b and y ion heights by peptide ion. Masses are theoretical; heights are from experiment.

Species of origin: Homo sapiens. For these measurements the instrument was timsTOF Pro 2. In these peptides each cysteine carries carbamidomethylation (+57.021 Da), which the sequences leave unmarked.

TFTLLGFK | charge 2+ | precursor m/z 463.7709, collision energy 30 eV
294.181  9% "y2"
350.171  6% "b3"
351.203  21% "y3"
463.255  15% "b4"
464.287  100% "y4"
577.371  49% "y5"
633.361  10% "b6"
678.419  75% "y6"
825.487  2% "y7"

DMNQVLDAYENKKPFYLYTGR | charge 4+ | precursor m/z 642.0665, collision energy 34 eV
247.075  24% "b2"
333.188  47% "y3"
361.118  38% "b3"
489.176  28% "b4"
496.251  69% "y4"
508.764  31% "y8^2"
572.811  44% "y9^2"
588.245  37% "b5"
609.336  42% "y5"
636.859  45% "y10^2"
693.880  85% "y11^2"
758.401  98% "y12^2"
772.399  36% "y6"
816.356  32% "b7"
823.896  39% "b14^2"
839.933  16% "y13^2"
875.452  46% "y14^2"
919.467  37% "y7"
932.965  79% "y15^2"
989.507  46% "y16^2"
1016.520  100% "y8"
1039.041  58% "y17^2"
1103.071  26% "y18^2"
1144.615  36% "y9"
1167.559  4% "b19^2"
1196.070  4% "b20^2"
1272.710  42% "y10"

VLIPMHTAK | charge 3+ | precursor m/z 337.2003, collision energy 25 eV
213.160  51% "b2"
218.150  49% "y2"
319.198  65% "y3"
342.679  75% "y6^2"
423.297  24% "b4"
456.257  85% "y4"
587.297  100% "y5"
684.350  67% "y6"
797.434  20% "y7"

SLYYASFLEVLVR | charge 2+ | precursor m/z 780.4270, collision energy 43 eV
364.187  35% "b3"
387.271  41% "y3"
486.340  31% "y4"
527.250  32% "b4"
598.287  29% "b5"
615.382  24% "y5"
685.319  22% "b6"
728.466  56% "y6"
875.535  61% "y7"
962.567  90% "y8"
1033.604  100% "y9"
1173.583  20% "b10"
1196.667  30% "y10"
1359.731  23% "y11"

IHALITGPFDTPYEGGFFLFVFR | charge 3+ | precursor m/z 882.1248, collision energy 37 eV
322.187  38% "y2"
421.256  55% "y3"
435.271  84% "b4"
548.355  21% "b5"
568.324  55% "y4"
583.814  65% "b11^2"
632.340  66% "b12^2"
681.408  18% "y5"
691.351  69% "y11^2"
706.425  100% "b7"
739.877  84% "y12^2"
790.401  85% "y13^2"
828.477  44% "y6"
950.546  33% "b9"
975.545  67% "y7"
1049.009  73% "y18^2"
1065.573  18% "b10"
1089.588  30% "y9"
1112.559  56% "b20^2"
1166.620  7% "b11"
1218.631  38% "y10"
1381.694  44% "y11"
1478.747  73% "y12"

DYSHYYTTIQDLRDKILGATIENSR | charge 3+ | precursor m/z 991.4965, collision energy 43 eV
376.194  100% "y3"
503.188  56% "b4"
666.252  60% "b5"
719.368  98% "y6"
793.455  87% "y14^2"
829.315  38% "b6"
847.427  83% "y8"
886.400  74% "b14^2"
930.363  48% "b7"
950.447  42% "b15^2"
960.511  58% "y9"
971.539  78% "y17^2"
1022.063  77% "y18^2"
1063.531  35% "b17^2"
1072.587  76% "y19^2"
1073.595  35% "y10"
1154.119  65% "y20^2"
1178.084  71% "b20^2"
1235.651  27% "y21^2"
1304.180  43% "y22^2"
1347.696  44% "y23^2"
1387.580  8% "b11"

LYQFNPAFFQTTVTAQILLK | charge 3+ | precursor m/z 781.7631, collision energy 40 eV
260.197  34% "y2"
277.155  28% "b2"
373.281  38% "y3"
393.758  42% "y7^2"
405.213  39% "b3"
486.365  53% "y4"
544.340  21% "y10^2"
552.282  44% "b4"
608.369  43% "y11^2"
614.424  32% "y5"
666.325  69% "b5"
685.461  46% "y6"
763.377  24% "b6"
786.508  87% "y7"
834.414  83% "b7"
839.482  29% "y15^2"
885.577  60% "y8"
981.483  58% "b8"
986.624  100% "y9"
1087.672  64% "y10"
1128.551  17% "b9"
1215.731  27% "y11"
1256.610  17% "b10"
1362.799  12% "y12"
1509.868  15% "y13"

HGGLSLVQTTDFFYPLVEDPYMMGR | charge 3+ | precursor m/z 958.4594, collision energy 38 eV
494.221  60% "y4"
555.283  100% "b11^2"
565.309  29% "b6"
628.817  41% "b12^2"
654.310  68% "y11^2"
664.378  20% "b7"
702.351  57% "b13^2"
735.841  49% "y12^2"
754.337  55% "y6"
783.883  78% "b14^2"
792.436  26% "b8"
809.376  34% "y13^2"
832.409  37% "b15^2"
869.364  50% "y7"
888.951  37% "b16^2"
893.484  35% "b9"
938.486  41% "b17^2"
998.407  60% "y8"
1003.007  15% "b18^2"
1041.471  64% "y17^2"
1097.475  30% "y9"
1109.559  34% "b11"
1256.627  36% "b12"
1307.612  46% "y11"
1311.635  30% "y22^2"
1403.695  30% "b13"
1470.676  17% "y12"
1566.759  15% "b14"

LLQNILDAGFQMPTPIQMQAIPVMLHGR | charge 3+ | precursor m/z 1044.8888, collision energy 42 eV
355.234  51% "b3"
369.199  21% "y3"
405.226  92% "y7^2"
469.277  73% "b4"
482.283  48% "y4"
561.316  49% "y10^2"
582.361  39% "b5"
613.324  79% "y5"
695.445  12% "b6"
712.392  58% "y6"
795.934  60% "y14^2"
809.445  100% "y7"
810.472  28% "b7"
881.509  66% "b8"
894.984  63% "y16^2"
922.529  34% "y8"
938.531  41% "b9"
960.504  59% "y17^2"
993.566  29% "y9"
1024.534  38% "y18^2"
1085.599  11% "b10"
1098.068  65% "y19^2"
1121.625  11% "y10"
1126.579  47% "y20^2"
1162.097  42% "y21^2"
1213.658  31% "b11"
1219.611  39% "y22^2"
1276.153  54% "y23^2"
1332.695  29% "y24^2"
1344.698  23% "b12"
1389.716  27% "y25^2"

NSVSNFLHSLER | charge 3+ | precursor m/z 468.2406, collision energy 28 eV
202.082  9% "b2"
301.151  11% "b3"
321.172  21% "y5^2"
377.714  11% "y6^2"
417.246  18% "y3"
451.248  21% "y7^2"
504.278  26% "y4"
508.270  17% "y8^2"
551.786  53% "y9^2"
601.320  11% "y10^2"
641.337  100% "y5"
644.836  12% "y11^2"
649.294  7% "b6"
754.421  31% "y6"
901.489  16% "y7"
1015.532  8% "y8"
1102.564  17% "y9"